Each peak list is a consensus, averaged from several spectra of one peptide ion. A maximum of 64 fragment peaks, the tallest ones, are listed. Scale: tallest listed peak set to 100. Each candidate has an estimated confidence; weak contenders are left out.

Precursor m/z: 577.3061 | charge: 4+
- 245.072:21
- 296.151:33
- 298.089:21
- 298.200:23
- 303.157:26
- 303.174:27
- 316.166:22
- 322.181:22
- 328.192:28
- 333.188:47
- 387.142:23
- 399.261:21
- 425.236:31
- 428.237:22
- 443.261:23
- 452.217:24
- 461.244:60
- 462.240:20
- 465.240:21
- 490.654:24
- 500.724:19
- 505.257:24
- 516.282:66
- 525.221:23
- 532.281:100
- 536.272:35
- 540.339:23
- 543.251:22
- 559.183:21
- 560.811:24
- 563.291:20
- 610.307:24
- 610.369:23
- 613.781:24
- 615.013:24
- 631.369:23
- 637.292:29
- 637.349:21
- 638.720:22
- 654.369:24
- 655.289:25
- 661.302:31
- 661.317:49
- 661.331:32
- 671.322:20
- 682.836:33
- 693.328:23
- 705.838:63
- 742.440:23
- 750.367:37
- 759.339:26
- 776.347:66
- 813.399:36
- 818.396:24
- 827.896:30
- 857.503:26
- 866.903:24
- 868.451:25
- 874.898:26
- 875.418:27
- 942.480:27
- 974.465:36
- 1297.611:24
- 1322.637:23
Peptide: LIAELNEILAHDVVDEAGAWK
P(correct): 0.99
Modifications: none
Intensity explained: 40%
Cleavages seen: 13 of 20
Peaks accounted for: y5 (532.281); y7 (776.347); y13 2+ (705.838); y4 (461.244); y2 (333.188); y9 (974.465); y10-H2O 2+ (536.272); y6 (661.331); y8 (875.418); y16-H2O 2+ (874.898); y7-NH3 (759.339); y11 2+ (613.781); b6 (654.369); y12 (1297.611); y15-NH3 2+ (818.396); b3 (298.200); b5 (540.339); internal-LAH (322.181); y2-NH3 (316.166); b6-NH3 (637.349); y4 isotope (462.240)

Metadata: The specimen is from Zea mays. Dissociation method: CID.